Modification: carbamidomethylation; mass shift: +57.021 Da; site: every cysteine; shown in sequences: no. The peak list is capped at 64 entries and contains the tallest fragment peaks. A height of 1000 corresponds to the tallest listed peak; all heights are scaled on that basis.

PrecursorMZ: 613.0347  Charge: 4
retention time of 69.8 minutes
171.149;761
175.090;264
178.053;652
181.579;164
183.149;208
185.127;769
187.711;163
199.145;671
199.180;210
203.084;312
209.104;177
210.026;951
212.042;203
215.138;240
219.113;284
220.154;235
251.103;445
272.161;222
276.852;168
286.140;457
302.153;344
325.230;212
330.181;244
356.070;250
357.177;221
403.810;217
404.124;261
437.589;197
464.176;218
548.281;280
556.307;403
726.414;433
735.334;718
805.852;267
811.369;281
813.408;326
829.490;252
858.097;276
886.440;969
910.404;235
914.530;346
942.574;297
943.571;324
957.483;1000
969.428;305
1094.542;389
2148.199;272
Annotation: a2 (171.149), y1 (185.127), b2 (199.145), int. LGD (286.140), int. VMA (302.153), b3 (330.181), int. ALGD (357.177), y5 (556.307), y7 (726.414), y14++ (735.334), y8 (886.440), y9 (957.483), y10 (1094.542)
Sequence: VVMALGDYMGASCHACIGGTNVR[Label:13C(6)15N(4)] - 90%
Modified residues: a heavy SILAC label on R23 | Precursor mass error: +2.1 ppm | Explained intensity: 43% | Bond coverage: 9 of 22 | From protein: Eukaryotic initiation factor 4A-I (EIF4A1, P60842) | Protein positions: 119-141 | Taxon: Homo sapiens | Measured neutral mass: 2448.110 Da

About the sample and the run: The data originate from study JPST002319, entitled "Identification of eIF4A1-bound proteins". Sample source (organism): Homo sapiens. Recorded for this sample: strain: HEK293; material: cells; extract: streptavidin pulldown; silac mix: light naive cells vs heavy SBP-tagged eIF4A1-expressing cells. Protease used: trypsin. Instrument | Q Exactive.